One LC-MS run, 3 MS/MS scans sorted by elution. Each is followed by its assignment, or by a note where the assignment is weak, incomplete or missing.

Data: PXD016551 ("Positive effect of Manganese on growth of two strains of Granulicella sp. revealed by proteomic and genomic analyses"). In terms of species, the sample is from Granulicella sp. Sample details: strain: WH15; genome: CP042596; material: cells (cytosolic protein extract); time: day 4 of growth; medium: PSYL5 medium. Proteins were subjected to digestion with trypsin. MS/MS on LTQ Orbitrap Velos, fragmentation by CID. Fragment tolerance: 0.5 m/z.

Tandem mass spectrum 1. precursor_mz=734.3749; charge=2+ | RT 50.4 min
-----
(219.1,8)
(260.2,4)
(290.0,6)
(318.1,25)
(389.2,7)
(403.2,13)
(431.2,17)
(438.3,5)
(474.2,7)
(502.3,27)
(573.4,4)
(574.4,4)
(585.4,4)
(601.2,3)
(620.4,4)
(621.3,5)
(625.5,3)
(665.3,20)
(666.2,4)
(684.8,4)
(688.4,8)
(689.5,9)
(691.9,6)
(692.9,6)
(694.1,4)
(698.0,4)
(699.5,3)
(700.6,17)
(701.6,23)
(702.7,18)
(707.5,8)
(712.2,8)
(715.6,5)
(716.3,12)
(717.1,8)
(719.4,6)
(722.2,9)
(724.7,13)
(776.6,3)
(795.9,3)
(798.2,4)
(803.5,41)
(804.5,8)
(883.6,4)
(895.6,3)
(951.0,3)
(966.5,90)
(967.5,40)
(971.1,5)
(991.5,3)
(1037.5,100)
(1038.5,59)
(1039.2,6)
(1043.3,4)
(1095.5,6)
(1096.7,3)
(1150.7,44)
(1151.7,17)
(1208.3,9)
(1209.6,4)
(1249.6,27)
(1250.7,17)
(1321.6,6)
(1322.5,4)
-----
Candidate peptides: unassigned
Measured neutral mass: 1466.735 Da

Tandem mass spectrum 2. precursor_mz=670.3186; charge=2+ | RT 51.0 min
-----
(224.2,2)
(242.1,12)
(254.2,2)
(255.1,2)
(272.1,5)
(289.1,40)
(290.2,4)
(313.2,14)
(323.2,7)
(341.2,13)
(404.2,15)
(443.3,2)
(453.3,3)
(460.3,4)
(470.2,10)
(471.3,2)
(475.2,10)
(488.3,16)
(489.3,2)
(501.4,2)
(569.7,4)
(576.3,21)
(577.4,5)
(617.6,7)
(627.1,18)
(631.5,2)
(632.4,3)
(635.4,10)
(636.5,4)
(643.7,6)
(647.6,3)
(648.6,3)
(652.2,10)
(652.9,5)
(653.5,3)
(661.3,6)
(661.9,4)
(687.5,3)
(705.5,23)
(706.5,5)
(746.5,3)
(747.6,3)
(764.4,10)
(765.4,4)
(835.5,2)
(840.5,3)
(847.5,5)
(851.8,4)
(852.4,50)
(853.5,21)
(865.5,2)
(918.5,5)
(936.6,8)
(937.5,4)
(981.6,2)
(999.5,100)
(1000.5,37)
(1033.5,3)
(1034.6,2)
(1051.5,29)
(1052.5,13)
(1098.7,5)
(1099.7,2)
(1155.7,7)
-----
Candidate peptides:
1) SPGVFFETAN[+0.9840]NR - very strong
Modified residues: deamidation on N10
Calculated mass: 1338.6204 Da
Measured neutral mass: 1338.623 Da
Peaks accounted for: b3-H2O = 224.2, b3 = 242.1, y2-NH3 = 272.1, y2 = 289.1, a4 = 313.2, b4-H2O = 323.2, b4 = 341.2, y3 = 404.2, a5 = 460.3, b5-H2O = 470.2, y4 = 475.2, b5 = 488.3, b5 isotope = 489.3, y5 = 576.3, y5 isotope = 577.4, y11++ = 627.1, b6 = 635.4, b6 isotope = 636.5, y6 = 705.5, y6 isotope = 706.5, b7 = 764.4, b7 isotope = 765.4, b8-H2O = 847.5, y7 = 852.4, y7 isotope = 853.5, b8 = 865.5, b9-H2O = 918.5, b9 = 936.6, b9 isotope = 937.5, y8 = 999.5, y8 isotope = 1000.5, b10-H2O = 1033.5, b10 = 1051.5, b10 isotope = 1052.5, y9 = 1098.7, y9 isotope = 1099.7, y10 = 1155.7

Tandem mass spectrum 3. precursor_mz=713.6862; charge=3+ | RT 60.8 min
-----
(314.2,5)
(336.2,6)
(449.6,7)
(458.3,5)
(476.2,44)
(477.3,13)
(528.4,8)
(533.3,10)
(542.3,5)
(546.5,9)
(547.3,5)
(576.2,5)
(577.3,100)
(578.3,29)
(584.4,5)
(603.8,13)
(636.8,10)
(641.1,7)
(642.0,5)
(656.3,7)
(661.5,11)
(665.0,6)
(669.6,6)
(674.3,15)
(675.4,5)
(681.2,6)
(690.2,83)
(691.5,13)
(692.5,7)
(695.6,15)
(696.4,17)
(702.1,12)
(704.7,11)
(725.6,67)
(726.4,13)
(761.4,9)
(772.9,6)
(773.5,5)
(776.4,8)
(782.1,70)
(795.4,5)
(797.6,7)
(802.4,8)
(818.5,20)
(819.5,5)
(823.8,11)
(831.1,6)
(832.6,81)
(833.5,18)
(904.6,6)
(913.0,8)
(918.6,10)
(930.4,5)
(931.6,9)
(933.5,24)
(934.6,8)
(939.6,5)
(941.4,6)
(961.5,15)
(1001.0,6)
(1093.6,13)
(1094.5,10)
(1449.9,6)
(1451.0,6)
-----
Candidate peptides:
1) TVLTMQQQYLDGAITN[+0.9840]GER - strong
Modified residues: deamidation on N16
Calculated mass: 2138.0314 Da
Measured neutral mass: 2138.037 Da
Peaks accounted for: b3 = 314.2, y4 = 476.2, y4 isotope = 477.3, b5-H2O = 528.4, b5 = 546.5, y5 = 577.3, y5 isotope = 578.3, b10++ = 603.8, b6-H2O = 656.3, b11++ = 661.5, y12++ = 669.6, b6 = 674.3, b6 isotope = 675.4, y6 = 690.2, b13++ = 725.6, y7 = 761.4, b14-H2O++ = 772.9, b14++ = 782.1, y14++ = 797.6, b7 = 802.4, y8 = 818.5, y8 isotope = 819.5, b15++ = 832.6, y16-H2O++ = 904.6, b17++ = 918.6, b8 = 930.4, y9 = 933.5, y9 isotope = 934.6, b9 = 1093.6, b9 isotope = 1094.5